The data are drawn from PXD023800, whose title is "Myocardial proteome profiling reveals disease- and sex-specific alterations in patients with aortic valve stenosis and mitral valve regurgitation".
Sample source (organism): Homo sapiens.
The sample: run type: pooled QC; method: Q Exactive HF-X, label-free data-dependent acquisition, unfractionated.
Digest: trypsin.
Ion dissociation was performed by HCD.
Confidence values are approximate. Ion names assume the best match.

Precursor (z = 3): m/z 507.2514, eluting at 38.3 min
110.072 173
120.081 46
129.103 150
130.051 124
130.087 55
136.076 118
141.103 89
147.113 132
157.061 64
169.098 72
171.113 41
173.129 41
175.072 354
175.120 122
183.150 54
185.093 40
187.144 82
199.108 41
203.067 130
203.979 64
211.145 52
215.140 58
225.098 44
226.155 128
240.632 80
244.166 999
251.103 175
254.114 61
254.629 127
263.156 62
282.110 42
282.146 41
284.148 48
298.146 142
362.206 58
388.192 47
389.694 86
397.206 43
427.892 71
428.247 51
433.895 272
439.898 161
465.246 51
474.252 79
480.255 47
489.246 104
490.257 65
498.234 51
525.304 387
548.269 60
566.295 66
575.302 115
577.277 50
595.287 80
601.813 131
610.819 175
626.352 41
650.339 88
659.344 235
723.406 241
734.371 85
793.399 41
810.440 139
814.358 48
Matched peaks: immonium H 110.072 | y1-H2O 129.103 | y1-NH3 130.087 | int(PA-CO) 141.103 | y1 147.113 | int(PA) 169.098 | int(PT-CO) 171.113 | a2 175.072 | int(SP) 185.093 | int(PT) 199.108 | b2 203.067 | int(HS) 225.098 | y2-H2O 226.155 | y2 244.166 | y5^2+ 263.156 | b3-H2O 282.110 | int(PPS) 282.146 | y7^2+ 362.206 | y8-NH3^2+ 397.206 | y4 428.247 | y13^3+ 439.898 | y9-H2O^2+ 465.246 | y9^2+ 474.252 | y5 525.304 | y11-H2O^2+ 566.295 | y11^2+ 575.302 | int(PATTHS) 595.287 | y12-H2O^2+ 601.813 | y12^2+ 610.819 | y6 626.352 | y13-H2O^2+ 650.339 | y13^2+ 659.344 | y7 723.406 | y8 810.440
Putative peptide: DSPATTHSPTPPSPK, probability 0.99
Formula: C65H102N18O24 | Monoisotopic mass: 1518.7314 Da | Intensity explained: 66% | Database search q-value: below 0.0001 | From protein: Nascent polypeptide-associated complex subunit alpha, muscle-specific form (NACA, E9PAV3) | Neutral mass: 1518.732 Da | Order not fixed by the main ion series: D1-S2, P12-S13